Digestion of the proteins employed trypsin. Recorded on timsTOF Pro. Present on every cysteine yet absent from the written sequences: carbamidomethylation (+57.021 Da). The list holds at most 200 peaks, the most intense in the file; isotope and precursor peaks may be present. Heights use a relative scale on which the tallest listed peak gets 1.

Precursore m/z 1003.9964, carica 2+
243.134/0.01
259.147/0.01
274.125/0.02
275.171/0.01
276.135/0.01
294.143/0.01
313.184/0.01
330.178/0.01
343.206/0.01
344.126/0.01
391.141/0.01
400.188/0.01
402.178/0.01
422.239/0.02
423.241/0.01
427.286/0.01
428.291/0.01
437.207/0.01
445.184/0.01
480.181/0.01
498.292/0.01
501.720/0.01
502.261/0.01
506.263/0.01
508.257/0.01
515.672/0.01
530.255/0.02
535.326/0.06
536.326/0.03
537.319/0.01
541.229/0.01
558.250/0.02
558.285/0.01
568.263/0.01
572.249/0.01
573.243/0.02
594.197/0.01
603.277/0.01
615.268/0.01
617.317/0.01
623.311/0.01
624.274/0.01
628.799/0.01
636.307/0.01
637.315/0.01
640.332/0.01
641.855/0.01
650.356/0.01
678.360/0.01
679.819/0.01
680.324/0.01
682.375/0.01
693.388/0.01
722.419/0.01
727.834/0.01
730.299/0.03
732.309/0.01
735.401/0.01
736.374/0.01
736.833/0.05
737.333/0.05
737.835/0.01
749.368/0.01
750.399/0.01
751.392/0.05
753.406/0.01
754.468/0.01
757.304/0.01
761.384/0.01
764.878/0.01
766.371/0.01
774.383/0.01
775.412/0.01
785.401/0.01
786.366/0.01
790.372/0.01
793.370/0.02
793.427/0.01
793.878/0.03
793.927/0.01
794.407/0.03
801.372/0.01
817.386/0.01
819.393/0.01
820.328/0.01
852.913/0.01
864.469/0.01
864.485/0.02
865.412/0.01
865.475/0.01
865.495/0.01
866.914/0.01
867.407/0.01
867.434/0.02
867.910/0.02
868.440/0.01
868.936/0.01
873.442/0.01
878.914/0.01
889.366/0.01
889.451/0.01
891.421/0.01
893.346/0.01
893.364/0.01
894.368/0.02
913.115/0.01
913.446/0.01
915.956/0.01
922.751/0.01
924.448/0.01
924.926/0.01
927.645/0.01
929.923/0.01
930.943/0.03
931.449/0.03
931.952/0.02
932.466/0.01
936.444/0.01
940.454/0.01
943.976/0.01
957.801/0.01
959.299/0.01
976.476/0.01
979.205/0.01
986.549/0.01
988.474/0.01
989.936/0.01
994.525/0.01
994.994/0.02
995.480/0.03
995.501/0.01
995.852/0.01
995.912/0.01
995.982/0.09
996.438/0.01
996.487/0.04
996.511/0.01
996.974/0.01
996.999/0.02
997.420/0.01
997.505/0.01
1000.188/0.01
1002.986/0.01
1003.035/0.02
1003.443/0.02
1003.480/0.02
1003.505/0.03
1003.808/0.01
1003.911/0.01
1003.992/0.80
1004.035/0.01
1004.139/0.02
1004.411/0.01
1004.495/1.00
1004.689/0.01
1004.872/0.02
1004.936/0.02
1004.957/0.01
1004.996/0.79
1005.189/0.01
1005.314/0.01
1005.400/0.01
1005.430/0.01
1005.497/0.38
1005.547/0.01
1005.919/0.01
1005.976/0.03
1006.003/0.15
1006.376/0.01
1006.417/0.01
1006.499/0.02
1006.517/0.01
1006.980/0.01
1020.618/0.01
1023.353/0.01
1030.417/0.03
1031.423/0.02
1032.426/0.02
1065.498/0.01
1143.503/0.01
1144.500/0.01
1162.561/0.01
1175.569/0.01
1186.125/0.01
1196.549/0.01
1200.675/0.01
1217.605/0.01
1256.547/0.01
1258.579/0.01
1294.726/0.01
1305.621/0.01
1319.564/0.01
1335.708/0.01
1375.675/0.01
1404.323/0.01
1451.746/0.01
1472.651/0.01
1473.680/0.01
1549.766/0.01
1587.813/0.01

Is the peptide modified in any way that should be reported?
The answer is no.

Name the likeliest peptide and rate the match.
CIFHGDYHILTDIFQK
Confidence: confident, 99%
Alternative assignments: -

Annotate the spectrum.
274.125  b2
275.171  y2
422.239  y3
423.241  y3 M+1
530.255  a4
535.326  y4
536.326  y4 M+1
558.250  b4
572.249  b9^2+
615.268  b5
628.799  b10^2+
650.356  y5
727.834  b12-H2O^2+
730.299  b6
736.833  b12^2+
737.333  b12^2+ M+1
737.835  b12^2+ M+2
751.392  y6
785.401  y13-NH3^2+
793.370  b13^2+
793.878  b13^2+ M+1
864.485  y7
865.495  y7 M+1
866.914  b14^2+
867.434  y14^2+
893.364  b7
930.943  b15^2+
931.449  b15^2+ M+1
931.952  b15^2+ M+2
994.994  p-H2O^2+
995.480  p-NH3^2+
995.501  p-H2O^2+ M+1
1003.992  p^2+
1030.417  b8
1031.423  b8 M+1
1032.426  b8 M+2
1143.503  b9
1144.500  b9 M+1
1375.675  y11-NH3
1472.651  b12

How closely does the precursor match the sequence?
Theory gives m/z 1003.9933; the error is then +3.1 ppm.